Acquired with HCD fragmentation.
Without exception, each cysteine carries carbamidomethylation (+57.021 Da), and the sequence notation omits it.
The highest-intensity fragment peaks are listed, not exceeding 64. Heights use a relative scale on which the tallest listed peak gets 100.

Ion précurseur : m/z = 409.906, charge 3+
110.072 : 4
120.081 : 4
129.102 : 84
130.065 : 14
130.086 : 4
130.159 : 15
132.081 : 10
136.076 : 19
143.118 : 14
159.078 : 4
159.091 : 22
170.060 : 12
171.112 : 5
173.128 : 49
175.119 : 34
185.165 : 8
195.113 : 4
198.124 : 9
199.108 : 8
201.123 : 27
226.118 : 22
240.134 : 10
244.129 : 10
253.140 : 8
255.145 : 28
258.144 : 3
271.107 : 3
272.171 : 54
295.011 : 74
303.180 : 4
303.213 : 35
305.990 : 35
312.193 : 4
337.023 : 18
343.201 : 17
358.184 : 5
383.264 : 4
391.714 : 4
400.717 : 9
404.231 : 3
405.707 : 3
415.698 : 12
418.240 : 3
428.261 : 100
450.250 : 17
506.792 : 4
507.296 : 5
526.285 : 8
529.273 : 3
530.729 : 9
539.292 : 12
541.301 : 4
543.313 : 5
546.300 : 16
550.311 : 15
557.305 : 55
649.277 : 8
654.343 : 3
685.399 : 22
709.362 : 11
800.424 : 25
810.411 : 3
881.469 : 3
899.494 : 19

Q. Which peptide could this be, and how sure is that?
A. KSIVDKEGVPR (0.99)

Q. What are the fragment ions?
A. 175.12 y1; 272.17 y2; 428.26 y4; 557.31 y5; 685.40 y6; 343.20 y6++; 800.42 y7; 400.72 y7++; 899.49 y8; 450.25 y8++; 506.79 y9++; 550.31 y10++; 543.31 b5; 255.15 y2-NH3; 539.29 y5-H2O; 391.71 y7-H2O++; 541.30 y10-H2O++; 198.12 b2-H2O; 199.11 b2-NH3; 312.19 b3-NH3; 526.29 b5-NH3; 404.23 p-NH3+++; 173.13 internal-SI-CO; 201.12 internal-SI; 240.13 internal-KE-H2O; 244.13 internal-DK; 258.14 internal-KE; 507.30 y9++ iso1